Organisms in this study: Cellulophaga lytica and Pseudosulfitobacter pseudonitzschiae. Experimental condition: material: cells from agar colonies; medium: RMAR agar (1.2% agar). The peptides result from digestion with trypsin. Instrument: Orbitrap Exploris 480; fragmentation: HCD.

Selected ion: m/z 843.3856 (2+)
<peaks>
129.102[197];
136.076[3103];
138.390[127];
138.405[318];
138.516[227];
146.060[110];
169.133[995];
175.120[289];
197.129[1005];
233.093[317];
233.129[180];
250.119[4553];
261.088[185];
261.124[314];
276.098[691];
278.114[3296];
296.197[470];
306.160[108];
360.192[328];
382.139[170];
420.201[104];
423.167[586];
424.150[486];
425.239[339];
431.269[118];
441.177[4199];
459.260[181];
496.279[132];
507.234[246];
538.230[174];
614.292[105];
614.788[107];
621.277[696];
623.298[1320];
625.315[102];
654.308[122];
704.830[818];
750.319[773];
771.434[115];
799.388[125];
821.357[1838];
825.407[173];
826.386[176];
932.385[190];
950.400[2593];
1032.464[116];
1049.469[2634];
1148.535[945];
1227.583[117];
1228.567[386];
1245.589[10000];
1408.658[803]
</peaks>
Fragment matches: 1245.589 y11; 250.119 a2; 441.177 b3; 278.114 b2; 136.076 Imm-Y; 1049.469 y9; 950.400 y8; 821.357 y7; 623.298 y11(2+); 197.129 internal PV; 169.133 internal PV-CO; 1148.535 y10; 704.830 y12(2+); 1408.658 y12; 750.319 y6; 621.277 y5; 423.167 b3-H2O; 424.150 b3-NH3; 296.197 internal PVV; 1228.567 y11-NH3; 425.239 internal PVVE; 360.192 internal YPV; 261.124 internal YP; 175.120 y1; 507.234 y4; 932.385 y8-H2O; 261.088 b2-NH3; 459.260 internal YPVV; 233.129 internal YP-CO; 538.230 b4; 496.279 internal PVVEA; 1227.583 y11-H2O; 306.160 y2; 614.788 y11-NH3(2+); 614.292 y11-H2O(2+); 420.201 y3; 625.315 internal PVVEAE
Potential peptides:
1. NYYPVVEAENSNMR (confidence 0.99)
Modifications: none
Elemental formula: C72H108N20O25S
Calculated mass: 1684.7515 Da
Precursor error: +3.0 ppm
Cleavages seen: 12 of 13
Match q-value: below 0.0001
Protein's organism: Cellulophaga lytica